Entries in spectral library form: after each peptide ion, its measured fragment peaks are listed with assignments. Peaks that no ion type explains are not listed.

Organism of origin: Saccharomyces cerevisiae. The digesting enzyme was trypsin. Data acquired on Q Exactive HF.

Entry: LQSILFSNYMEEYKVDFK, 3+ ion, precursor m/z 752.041
173.128 | 60.3% "SI-CO internal"
198.087 | 8.6% "QS-H2O internal"
199.180 | 14.0% "IL-CO internal"
201.123 | 67.4% "SI internal"
202.082 | 19.7% "SN internal"
216.097 | 9.5% "QS internal"
225.123 | 47.7% "b2-NH3"
227.175 | 9.1% "IL internal"
233.165 | 28.7% "LF-CO internal"
235.107 | 11.2% "FS internal"
242.149 | 87.2% "b2"
261.159 | 20.0% "LF internal"
276.169 | 8.8% "y2-H2O"
292.165 | 11.3% "YK internal"
294.180 | 100.0% "y2"
296.195 | 9.9% "SIL-H2O internal"
311.170 | 58.9% "b3-H2O"
312.155 | 11.6% "b3-NH3"
314.207 | 36.5% "SIL internal"
329.181 | 40.7% "b3"
343.194 | 8.7% "KVD internal"
349.150 | 11.3% "FSN internal"
365.144 | 17.0% "SNY internal"
390.131 | 10.8% "MEE internal"
409.207 | 29.0% "y3"
424.254 | 14.0% "b4-H2O"
425.239 | 11.6% "b4-NH3"
506.259 | 9.7% "YKVD internal"
508.276 | 27.1% "y4"
512.214 | 8.6% "FSNY internal"
636.372 | 25.3% "y5"
776.848 | 10.3% "y12++"
799.433 | 30.9% "y6"
850.381 | 9.1% "y13++"
910.461 | 7.4% "y7-H2O"
928.477 | 22.8% "y7"
1039.505 | 9.5% "y8-H2O"
1057.517 | 37.5% "y8"
1188.558 | 43.9% "y9"
1351.617 | 19.7% "y10"
1465.655 | 12.6% "y11"
1552.693 | 29.4% "y12"
1699.765 | 14.5% "y13"
Confidence: 0.99

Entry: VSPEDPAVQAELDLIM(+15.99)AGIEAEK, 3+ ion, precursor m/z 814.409
169.097 | 25.1% "b2-H2O"
201.087 | 11.2% "AE internal"
219.079 | 8.8% "M(+15.99)A internal"
228.132 | 7.3% "VQ internal"
229.118 | 8.4% "LD internal"
256.165 | 9.3% "a3"
261.127 | 6.7% "IM(+15.99) internal"
266.148 | 13.1% "b3-H2O"
268.165 | 14.0% "PAV internal"
284.159 | 100.0% "b3"
329.143 | 10.1% "QAE internal"
342.128 | 91.9% "PED internal"
347.190 | 45.0% "y3"
389.185 | 11.3% "IM(+15.99)AG internal"
396.221 | 21.6% "PAVQ internal"
467.258 | 23.8% "PAVQA internal"
476.233 | 35.1% "y4"
510.220 | 36.0% "b5-H2O"
596.303 | 10.8% "PAVQAE internal"
609.286 | 31.6% "PEDPAV internal"
646.343 | 52.1% "y6"
678.307 | 8.3% "b7-H2O"
696.313 | 25.3% "b7"
699.361 | 7.1% "y7-H2O"
715.359 | 7.0% "y13-H2O++"
717.375 | 62.6% "y7"
795.384 | 36.6% "b8"
800.410 | 38.0% "y8-CH4SO"
808.396 | 13.5% "precursor-H2O+++"
864.411 | 71.0% "y8"
923.447 | 8.8% "b9"
977.494 | 41.6% "y9"
1205.604 | 25.0% "y11"
Confidence: 0.99

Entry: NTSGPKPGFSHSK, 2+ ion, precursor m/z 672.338
110.071 | 100.0% "Imm-H"
127.087 | 7.6% "GP-CO internal"
129.102 | 63.6% "y1-H2O"
130.086 | 11.8% "y1-NH3"
147.113 | 29.2% "y1"
155.081 | 12.1% "GP internal"
188.102 | 31.0% "a2"
198.087 | 12.9% "b2-H2O"
216.097 | 52.3% "b2"
216.131 | 12.6% "y2-H2O"
225.098 | 18.4% "SH internal"
226.154 | 49.8% "PK internal"
234.144 | 51.6% "y2"
283.176 | 17.0% "GPK internal"
285.119 | 7.5% "b3-H2O"
342.140 | 10.4% "b4-H2O"
353.191 | 6.5% "y3-H2O"
371.203 | 15.1% "y3"
458.235 | 12.9% "y4"
521.274 | 9.7% "y10++"
526.239 | 12.8% "PGFSH internal"
555.782 | 11.2% "y11-H2O++"
564.793 | 17.3% "y11++"
590.284 | 7.5% "b12-H2O++"
599.283 | 11.9% "b12++"
606.307 | 8.3% "y12-H2O++"
613.270 | 7.2% "PGFSHS internal"
615.313 | 10.9% "y12++"
663.331 | 21.9% "precursor-H2O++"
663.830 | 25.8% "precursor-NH3++"
741.365 | 22.9% "y7-H2O"
759.377 | 80.9% "y7"
955.453 | 9.4% "b10-H2O"
973.471 | 13.8% "b10"
1041.548 | 16.6% "y10"
1110.532 | 9.2% "b11"
1128.579 | 20.5% "y11"
Confidence: 0.99

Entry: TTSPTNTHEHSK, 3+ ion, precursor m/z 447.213
102.055 | 10.5% "Imm-E"
110.071 | 57.4% "Imm-H"
129.102 | 65.8% "y1-H2O"
130.086 | 100.0% "y1-NH3"
147.113 | 22.1% "y1"
175.107 | 49.0% "a2"
185.092 | 41.4% "b2-H2O"
203.102 | 22.2% "b2"
216.134 | 8.1% "y2-H2O"
234.144 | 21.4% "y2"
272.125 | 6.9% "b3-H2O"
371.202 | 17.3% "y3"
468.715 | 7.1% "y8-NH3++"
477.225 | 8.3% "y8++"
500.244 | 8.7% "y4"
516.747 | 11.0% "y9-H2O++"
517.242 | 7.7% "y9-NH3++"
525.751 | 24.3% "y9++"
569.269 | 10.7% "y10++"
637.302 | 13.9% "y5"
738.352 | 10.6% "y6"
852.395 | 13.6% "y7"
953.442 | 14.4% "y8"
Confidence: 0.99

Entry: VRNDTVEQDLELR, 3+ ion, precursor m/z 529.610
120.081 | 71.2% "b2-NH3++"
158.092 | 16.9% "y1-NH3"
175.118 | 100.0% "y1"
271.175 | 19.9% "y2-NH3"
288.202 | 72.2% "y2"
417.246 | 29.6% "y3"
485.245 | 53.2% "b4"
568.281 | 32.4% "b5-H2O"
586.292 | 74.4% "b5"
645.355 | 48.0% "y5"
657.367 | 29.4% "a6"
685.362 | 42.3% "b6"
773.415 | 34.5% "y6"
814.402 | 22.2% "b7"
884.445 | 13.8% "y7-H2O"
902.455 | 23.4% "y7"
Confidence: 0.99

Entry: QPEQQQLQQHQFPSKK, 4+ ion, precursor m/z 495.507
147.113 | 100.0% "y1"
208.108 | 66.9% "b2-H2O"
209.091 | 63.8% "b2-NH3"
226.118 | 31.6% "b2"
313.186 | 38.7% "PSK internal"
337.149 | 32.0% "b3-H2O"
355.161 | 27.0% "b3"
459.296 | 77.7% "y4"
465.210 | 61.5% "b4-H2O"
491.760 | 25.1% "y8-NH3++"
555.296 | 29.1% "y9-H2O++"
555.791 | 54.9% "y9-NH3++"
593.264 | 25.6% "b5-H2O"
611.282 | 19.3% "b5"
620.843 | 40.9% "y10++"
676.360 | 30.7% "y11-NH3++"
721.327 | 20.2% "b6-H2O"
871.476 | 30.8% "y7"
Confidence: 0.99